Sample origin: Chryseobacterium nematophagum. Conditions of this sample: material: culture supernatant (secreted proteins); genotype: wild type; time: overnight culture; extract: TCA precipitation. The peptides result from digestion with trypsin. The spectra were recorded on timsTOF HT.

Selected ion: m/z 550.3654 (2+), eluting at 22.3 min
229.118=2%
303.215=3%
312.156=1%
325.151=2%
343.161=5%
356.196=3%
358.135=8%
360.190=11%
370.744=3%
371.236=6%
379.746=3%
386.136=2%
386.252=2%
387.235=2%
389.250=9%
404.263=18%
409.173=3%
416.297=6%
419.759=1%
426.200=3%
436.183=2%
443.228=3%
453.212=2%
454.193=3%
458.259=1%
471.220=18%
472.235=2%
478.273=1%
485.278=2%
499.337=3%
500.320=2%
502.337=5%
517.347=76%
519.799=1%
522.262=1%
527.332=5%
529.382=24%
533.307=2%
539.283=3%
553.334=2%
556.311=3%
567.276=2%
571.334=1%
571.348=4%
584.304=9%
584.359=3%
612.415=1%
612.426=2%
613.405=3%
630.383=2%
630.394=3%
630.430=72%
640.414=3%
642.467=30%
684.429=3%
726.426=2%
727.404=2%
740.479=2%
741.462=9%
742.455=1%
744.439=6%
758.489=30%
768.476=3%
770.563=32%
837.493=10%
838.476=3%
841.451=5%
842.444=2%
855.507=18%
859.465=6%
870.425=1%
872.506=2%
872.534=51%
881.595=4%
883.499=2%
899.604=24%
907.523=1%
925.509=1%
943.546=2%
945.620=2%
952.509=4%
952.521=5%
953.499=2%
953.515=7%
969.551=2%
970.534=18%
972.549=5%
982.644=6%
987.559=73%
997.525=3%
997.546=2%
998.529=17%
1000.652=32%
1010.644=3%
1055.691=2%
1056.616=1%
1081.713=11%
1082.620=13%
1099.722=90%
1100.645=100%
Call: VTEKLIIKR (confidence 99%)
Elemental formula: C50H94N14O13 | Intensity explained: 26% | Bond coverage: 7 of 8 | Residues the ladder does not order: K8-R9
Labelled peaks: y2 303.215, b3-H2O 312.156, y3 416.297, b4 458.259, y4 529.382, b5-H2O 553.334, b5 571.348, y5 642.467, b6 684.429, y6 770.563, y7-H2O 881.595, y7 899.604, y8-H2O 982.644, y8 1000.652, precursor 1099.722
Likely interfering peptide: IDNQIITRK [z=2] - b2 229.118, b3 343.161, y3 404.263, b4 471.220, y4 517.347, b5 584.304, y5 630.430, y6 758.489, y7 872.534, y8 987.559